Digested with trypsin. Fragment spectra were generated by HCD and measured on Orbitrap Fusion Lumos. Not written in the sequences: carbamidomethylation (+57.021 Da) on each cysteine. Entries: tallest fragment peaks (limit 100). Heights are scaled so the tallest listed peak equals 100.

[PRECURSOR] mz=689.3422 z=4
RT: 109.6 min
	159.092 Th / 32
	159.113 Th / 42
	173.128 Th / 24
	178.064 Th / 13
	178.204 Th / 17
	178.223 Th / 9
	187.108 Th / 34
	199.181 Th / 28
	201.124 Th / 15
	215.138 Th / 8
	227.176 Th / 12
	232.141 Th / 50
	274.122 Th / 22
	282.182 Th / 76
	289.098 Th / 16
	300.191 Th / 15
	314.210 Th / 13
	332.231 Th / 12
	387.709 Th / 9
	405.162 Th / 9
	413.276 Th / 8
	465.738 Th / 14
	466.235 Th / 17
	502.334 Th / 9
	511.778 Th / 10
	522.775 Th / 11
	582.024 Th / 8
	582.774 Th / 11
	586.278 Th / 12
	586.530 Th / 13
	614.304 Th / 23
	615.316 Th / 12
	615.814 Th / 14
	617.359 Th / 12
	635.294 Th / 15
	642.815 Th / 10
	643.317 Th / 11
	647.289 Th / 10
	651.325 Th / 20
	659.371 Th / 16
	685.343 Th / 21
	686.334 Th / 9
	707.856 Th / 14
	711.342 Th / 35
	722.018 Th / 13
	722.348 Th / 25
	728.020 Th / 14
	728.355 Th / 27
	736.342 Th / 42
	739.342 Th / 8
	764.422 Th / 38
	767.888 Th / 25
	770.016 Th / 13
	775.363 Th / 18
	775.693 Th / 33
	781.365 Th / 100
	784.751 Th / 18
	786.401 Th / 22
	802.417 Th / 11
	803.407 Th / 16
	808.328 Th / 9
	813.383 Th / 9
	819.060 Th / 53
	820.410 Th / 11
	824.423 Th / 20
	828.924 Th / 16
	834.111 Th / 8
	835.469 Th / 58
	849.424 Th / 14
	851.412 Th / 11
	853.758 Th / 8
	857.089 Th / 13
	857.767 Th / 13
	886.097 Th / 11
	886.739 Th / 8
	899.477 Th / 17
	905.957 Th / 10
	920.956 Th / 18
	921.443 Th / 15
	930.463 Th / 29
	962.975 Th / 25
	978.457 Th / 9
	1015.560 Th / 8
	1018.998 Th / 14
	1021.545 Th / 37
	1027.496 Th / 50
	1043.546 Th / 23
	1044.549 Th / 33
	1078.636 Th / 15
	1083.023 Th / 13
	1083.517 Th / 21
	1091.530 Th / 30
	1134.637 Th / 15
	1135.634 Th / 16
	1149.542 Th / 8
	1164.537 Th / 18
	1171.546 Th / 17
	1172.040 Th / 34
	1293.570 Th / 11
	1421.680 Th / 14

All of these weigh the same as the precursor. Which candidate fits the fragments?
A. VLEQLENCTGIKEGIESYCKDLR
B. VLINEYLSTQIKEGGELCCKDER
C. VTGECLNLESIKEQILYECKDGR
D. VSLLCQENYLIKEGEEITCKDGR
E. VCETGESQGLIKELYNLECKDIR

D, i.e. VSLLCQENYLIKEGEEITCKDGR.

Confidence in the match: 0.99
Fragment assignments: 159.092: y4+++ | 159.113: a2 | 173.128: int. SL-CO | 187.108: b2 | 199.181: int. LL-CO | 201.124: int. SL | 215.138: int. IT | 227.176: int. LL | 232.141: y2 | 274.122: int. LC | 282.182: b3-H2O | 289.098: int. CQ | 300.191: b3 | 314.210: int. SLL | 413.276: b4 | 582.774: y10++ | 635.294: y5 | 642.815: y21++++ | 647.289: y11++ | 685.343: y17+++ | 711.342: y12++ | 728.020: y18+++ | 728.355: y18+++ M+1 | 736.342: y6 | 767.888: y13++ | 781.365: y19+++ | 803.407: b20+++ | 813.383: b7-NH3 | 819.060: y20+++ | 824.423: b14++ | 849.424: y7 | 905.957: y15++ | 962.975: y16++ | 978.457: y8 | 1018.998: y17-NH3++ | 1027.496: y17++ | 1083.023: y18-NH3++ | 1083.517: y18-NH3++ M+1 | 1091.530: y18++ | 1164.537: y10 | 1171.546: y19++ | 1172.040: y19++ M+1 | 1293.570: y11 | 1421.680: y12